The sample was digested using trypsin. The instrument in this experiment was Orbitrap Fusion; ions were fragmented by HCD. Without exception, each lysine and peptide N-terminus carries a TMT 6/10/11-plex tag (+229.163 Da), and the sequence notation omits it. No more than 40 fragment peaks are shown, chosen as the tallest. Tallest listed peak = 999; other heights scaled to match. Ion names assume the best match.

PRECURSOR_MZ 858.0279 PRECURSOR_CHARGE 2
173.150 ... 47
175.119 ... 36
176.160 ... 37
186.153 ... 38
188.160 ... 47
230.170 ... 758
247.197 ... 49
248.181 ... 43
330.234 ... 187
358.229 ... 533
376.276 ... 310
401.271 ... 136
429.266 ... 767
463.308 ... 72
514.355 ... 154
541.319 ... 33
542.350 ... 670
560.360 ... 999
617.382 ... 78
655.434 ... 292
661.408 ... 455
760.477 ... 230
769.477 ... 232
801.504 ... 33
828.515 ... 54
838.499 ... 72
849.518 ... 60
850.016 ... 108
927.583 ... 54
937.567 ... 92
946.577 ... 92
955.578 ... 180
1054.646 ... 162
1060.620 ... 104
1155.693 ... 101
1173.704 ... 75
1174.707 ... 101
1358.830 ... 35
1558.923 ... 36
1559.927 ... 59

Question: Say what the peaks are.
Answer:
376.276  y1
463.308  y2
560.360  y3
661.408  y4
760.477  y5
946.577  y7
1060.620  y8
1173.704  y9
358.229  b1
429.266  b2
542.350  b3
655.434  b4
769.477  b5
955.578  b7
1054.646  b8
1155.693  b9
838.499  b6-H2O
937.567  b7-H2O
330.234  a1
401.271  a2
514.355  a3
927.583  a7
849.518  parent-NH3^2
230.170  intact tag
850.016  parent-NH3^2 M+1
1174.707  y9 M+1

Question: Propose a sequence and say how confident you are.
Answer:
* QAILNSVVTPSK (prob. 0.99)

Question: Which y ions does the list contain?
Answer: y1, y2, y3, y4, y5, y7, y8 and y9.